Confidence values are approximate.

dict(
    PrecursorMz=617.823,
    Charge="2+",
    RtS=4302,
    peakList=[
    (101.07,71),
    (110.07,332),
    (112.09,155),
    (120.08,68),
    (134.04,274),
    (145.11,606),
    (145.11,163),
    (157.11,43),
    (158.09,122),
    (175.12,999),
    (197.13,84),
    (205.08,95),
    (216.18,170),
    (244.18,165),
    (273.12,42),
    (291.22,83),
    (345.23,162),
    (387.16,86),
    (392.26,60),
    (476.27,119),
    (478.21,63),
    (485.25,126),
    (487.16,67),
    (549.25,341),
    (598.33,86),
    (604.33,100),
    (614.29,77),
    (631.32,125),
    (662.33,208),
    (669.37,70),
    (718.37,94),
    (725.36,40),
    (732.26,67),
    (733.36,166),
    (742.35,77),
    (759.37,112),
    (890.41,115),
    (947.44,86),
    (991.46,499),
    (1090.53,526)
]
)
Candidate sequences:
* [iTRAQ4plex]-VTMQNLNDR	confident, 99%
Modifications: an iTRAQ 4-plex tag on the N-terminus | Formula: C47[13C]3H87N16[15N]O17S | Theoretical neutral mass: 1233.6258 Da | Cleavages seen: 6 of 8 | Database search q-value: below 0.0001 | Residues the ladder does not order: L6-D8
Annotation: 101.07 imm Q; 112.09 imm R-NH3; 145.11 whole tag; 157.11 y1-H2O+; 158.09 y1-NH3+; 175.12 y1+; 216.18 a1+; 244.18 b1+; 273.12 y2-NH3+; 345.23 b2+; 387.16 y3-NH3+; 476.27 b3+; 604.33 b4+; 614.29 y5-NH3+; 631.32 y5+; 718.37 b5+; 742.35 y6-NH3+; 759.37 y6+; 890.41 y7+; 991.46 y8+

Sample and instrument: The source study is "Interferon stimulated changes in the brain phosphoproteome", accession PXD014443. Taxon: Mus musculus. Sample details: material: primary astrocytes; extract: singly phosphorylated peptides; fraction: 2. The digesting enzyme was trypsin. Analysis was carried out on Q Exactive.